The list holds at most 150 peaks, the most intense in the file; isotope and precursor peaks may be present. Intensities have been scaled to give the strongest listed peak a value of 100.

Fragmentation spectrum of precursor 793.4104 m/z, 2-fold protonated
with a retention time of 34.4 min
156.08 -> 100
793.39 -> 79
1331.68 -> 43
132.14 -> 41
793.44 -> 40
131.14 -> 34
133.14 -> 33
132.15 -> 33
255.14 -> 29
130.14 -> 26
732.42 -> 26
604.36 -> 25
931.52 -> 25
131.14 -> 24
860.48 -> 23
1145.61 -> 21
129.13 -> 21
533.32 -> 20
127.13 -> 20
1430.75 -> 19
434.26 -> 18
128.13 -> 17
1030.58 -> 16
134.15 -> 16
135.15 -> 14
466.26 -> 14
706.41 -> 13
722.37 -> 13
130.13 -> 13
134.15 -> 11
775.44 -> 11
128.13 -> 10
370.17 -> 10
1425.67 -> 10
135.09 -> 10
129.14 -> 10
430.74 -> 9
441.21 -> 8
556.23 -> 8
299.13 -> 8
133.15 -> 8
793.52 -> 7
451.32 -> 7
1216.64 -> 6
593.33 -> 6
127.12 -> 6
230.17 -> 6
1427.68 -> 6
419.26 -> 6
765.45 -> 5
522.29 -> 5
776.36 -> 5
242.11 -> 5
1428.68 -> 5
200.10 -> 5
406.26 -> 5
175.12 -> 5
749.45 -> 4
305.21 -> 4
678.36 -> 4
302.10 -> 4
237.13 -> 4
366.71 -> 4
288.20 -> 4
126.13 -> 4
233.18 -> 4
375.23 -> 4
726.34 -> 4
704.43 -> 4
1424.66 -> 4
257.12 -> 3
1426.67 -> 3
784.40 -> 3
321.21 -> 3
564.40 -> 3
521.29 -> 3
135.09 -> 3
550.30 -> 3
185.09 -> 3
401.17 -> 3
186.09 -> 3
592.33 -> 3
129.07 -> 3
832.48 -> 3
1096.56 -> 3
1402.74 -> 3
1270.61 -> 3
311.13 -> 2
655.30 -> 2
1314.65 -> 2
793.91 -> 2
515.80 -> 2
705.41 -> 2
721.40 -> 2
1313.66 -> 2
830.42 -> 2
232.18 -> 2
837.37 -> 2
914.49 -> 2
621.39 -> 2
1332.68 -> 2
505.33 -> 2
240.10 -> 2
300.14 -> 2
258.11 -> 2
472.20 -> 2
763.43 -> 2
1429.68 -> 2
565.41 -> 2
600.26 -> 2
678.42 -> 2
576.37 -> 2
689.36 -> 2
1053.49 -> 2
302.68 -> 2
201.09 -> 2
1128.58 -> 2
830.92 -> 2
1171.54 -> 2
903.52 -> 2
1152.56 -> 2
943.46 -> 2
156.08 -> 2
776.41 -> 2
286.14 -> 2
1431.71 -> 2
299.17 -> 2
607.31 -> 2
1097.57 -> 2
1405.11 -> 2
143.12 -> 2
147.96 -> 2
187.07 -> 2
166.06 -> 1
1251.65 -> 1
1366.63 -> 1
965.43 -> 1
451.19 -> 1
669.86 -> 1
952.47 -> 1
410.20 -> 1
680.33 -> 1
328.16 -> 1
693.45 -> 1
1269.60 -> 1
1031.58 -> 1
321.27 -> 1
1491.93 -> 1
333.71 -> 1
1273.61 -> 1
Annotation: 156.08 y_1, 255.14 y_2, 370.17 y_3, 441.21 y_4, 556.23 y_5, 655.30 y_6, 726.34 y_7, 1053.49 y_10, 1152.56 y_11, 434.26 b_1, 533.32 b_2, 604.36 b_3, 732.42 b_4, 860.48 b_5, 931.52 b_6, 1030.58 b_7, 1145.61 b_8, 1216.64 b_9, 1331.68 b_10, 1430.75 b_11, 237.13 y_2-H2O, 837.37 y_8-NH3, 965.43 y_9-NH3, 914.49 b_6-NH3, 1128.58 b_8-NH3, 1313.66 b_10-H2O, 1314.65 b_10-NH3, 406.26 a_1, 505.33 a_2, 576.37 a_3, 704.43 a_4, 832.48 a_5, 903.52 a_6, 1402.74 a_11, 784.40 parent-H2O 2+, 187.07 internal DA, 200.10 internal AQ, 257.12 internal QQ, 286.14 internal AVD, 299.17 internal VAQ, 302.10 internal DAD, 328.16 internal AQQ, 401.17 internal VDAD, 305.21 intact tag, 126.13 reporter, 127.12 reporter, 127.13 reporter, 128.13 reporter, 128.13 reporter, 129.13 reporter, 129.14 reporter, 130.13 reporter, 130.14 reporter, 131.14 reporter, 131.14 reporter, 132.14 reporter, 132.15 reporter, 133.14 reporter, 133.15 reporter, 134.15 reporter, 134.15 reporter, 135.15 reporter, 1031.58 b_7 iso1, 1332.68 b_10 iso1
Candidate sequences:
#1 [+304.2071]-EVAQQAVDADVH, probability 0.99
Molecular formula: C61[13C]7H109N17[15N]2O24 | Calculated monoisotopic mass: 1584.8068 Da | Intensity explained: 66% | Bonds covered: 11 of 11 | Taxon: Mus musculus

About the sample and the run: Species of origin: Mus musculus. Sample conditions: extract: streptavidin-enriched biotinylated proteins; fraction: fraction 1. The digesting enzyme was trypsin. The data were collected using HCD fragmentation.